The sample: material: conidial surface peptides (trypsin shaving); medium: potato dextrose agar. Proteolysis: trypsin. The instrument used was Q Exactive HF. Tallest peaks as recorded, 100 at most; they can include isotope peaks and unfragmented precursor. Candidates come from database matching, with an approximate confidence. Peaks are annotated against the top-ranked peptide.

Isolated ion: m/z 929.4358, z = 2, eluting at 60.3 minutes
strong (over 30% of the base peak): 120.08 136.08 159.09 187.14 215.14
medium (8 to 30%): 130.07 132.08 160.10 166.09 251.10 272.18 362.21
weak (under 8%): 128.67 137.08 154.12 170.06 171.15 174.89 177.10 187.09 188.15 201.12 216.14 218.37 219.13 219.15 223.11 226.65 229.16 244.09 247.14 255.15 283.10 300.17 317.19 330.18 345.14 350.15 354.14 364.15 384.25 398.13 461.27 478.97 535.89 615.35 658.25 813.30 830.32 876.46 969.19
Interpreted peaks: 219.13 (y2 +IS); 215.14 (b2 +TI); 362.21 (b3 +F); 461.27 (b4 +V); 876.46 (b9); 201.12 (y2-18); 615.35 (b6-18); 187.14 (a2); 244.09 (AGD internal); 247.14 (FV internal); 272.18 (WI-28 internal); 300.17 (WI internal); 345.14 (TAGD internal); 350.15 (YW internal); 120.08 (imm. F); 136.08 (imm. Y); 159.09 (imm. W); 137.08 (imm. Y M+1); 160.10 (imm. W M+1); 188.15 (a2 M+1); 216.14 (b2 M+1)
Peptide: TIFVTAGDAGNGADYWIS, 0.65
Observed mass: 1856.857 Da